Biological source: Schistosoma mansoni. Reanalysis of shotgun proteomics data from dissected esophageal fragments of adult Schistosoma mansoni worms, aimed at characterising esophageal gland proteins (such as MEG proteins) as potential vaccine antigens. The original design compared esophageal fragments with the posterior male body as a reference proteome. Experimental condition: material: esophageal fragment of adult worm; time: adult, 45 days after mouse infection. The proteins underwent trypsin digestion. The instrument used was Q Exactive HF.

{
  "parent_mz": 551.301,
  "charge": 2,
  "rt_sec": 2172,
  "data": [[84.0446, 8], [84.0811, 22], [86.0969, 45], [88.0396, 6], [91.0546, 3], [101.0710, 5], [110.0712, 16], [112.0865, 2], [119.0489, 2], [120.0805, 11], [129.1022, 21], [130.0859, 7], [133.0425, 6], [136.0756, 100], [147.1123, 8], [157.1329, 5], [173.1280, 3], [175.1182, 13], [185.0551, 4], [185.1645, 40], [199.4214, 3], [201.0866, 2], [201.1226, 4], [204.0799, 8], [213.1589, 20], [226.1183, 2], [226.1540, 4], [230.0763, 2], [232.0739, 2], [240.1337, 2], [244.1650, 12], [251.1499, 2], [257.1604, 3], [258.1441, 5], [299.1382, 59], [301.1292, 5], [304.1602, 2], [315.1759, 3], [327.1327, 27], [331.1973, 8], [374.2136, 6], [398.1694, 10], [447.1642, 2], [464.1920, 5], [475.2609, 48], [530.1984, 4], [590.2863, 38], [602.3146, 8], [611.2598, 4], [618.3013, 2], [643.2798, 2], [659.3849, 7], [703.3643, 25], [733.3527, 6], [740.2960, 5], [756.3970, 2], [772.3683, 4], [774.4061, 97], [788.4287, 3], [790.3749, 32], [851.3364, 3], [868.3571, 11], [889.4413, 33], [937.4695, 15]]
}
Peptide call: VIVGMAAESPK
Match confidence: 99%
Could also be: none close
Modifications: none; Chemical formula: C48H84N12O15S; Theoretical neutral mass: 1100.5900 Da; Explained intensity: 32%; Order not fixed by the main ion series: V1-I2, A6-E8
Peak annotations:
86.0969 immonium L/I
185.1645 a(2)
889.4413 y(9)
790.3749 y(8)
84.0811 immonium K-NH3
129.1022 y(1)-H2O
213.1589 b(2)
244.1650 y(2)
602.3146 y(6)
331.1973 y(3)
147.1123 y(1)
84.0446 immonium E-H2O
130.0859 y(1)-NH3
733.3527 y(7)
226.1540 y(2)-H2O
772.3683 y(8)-H2O
Likely also present: YYAIDTGAAR (2+), giving y(1) 175.1182, b(2) 327.1327, y(4) 374.2136, b(3) 398.1694, y(5) 475.2609, y(6) 590.2863, y(8) 774.4061, y(9) 937.4695